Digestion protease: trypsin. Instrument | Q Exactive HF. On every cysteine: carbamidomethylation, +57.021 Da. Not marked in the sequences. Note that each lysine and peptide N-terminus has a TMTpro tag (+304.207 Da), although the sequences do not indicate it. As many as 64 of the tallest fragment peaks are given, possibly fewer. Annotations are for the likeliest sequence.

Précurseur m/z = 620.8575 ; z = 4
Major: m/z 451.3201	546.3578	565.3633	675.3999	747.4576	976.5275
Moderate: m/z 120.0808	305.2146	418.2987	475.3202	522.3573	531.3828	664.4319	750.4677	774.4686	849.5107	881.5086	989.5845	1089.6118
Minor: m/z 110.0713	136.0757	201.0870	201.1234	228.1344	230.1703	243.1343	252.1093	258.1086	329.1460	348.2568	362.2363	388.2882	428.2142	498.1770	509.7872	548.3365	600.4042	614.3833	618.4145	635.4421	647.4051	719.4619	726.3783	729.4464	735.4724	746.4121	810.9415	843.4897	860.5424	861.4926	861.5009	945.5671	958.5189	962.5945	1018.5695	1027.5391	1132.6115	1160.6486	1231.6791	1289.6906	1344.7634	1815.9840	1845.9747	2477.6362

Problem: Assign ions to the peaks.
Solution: immonium H 110.0713; immonium F 120.0808; whole tag 305.2146; b1 418.2987; y1 451.3201; internal NHMD 498.1770; y6++ 509.7872; y2 522.3573; b2 531.3828; b3-H2O 600.4042; b3 618.4145; y3 635.4421; a4 719.4619; b4-H2O 729.4464; b4 747.4576; y4 750.4677; y11++ 810.9415; b5 860.5424; y5 881.5086; b6 989.5845; y6 1018.5695; y7 1132.6115; y8 1231.6791; y9 1344.7634; b13 1845.9747

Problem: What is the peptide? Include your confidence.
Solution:
#1 LLSEIEFLVNHMDLAK	0.99

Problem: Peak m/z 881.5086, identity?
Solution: The annotation at m/z 881.5086 is y5, which stands for the last 5 residues (MDLAK), charge 1+.

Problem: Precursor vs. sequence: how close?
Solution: The calculated m/z is 620.8574, so the error is +0.1 ppm.

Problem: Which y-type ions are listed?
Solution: y1, y2, y3, y4, y5, y6, y7, y8, y9 and y11.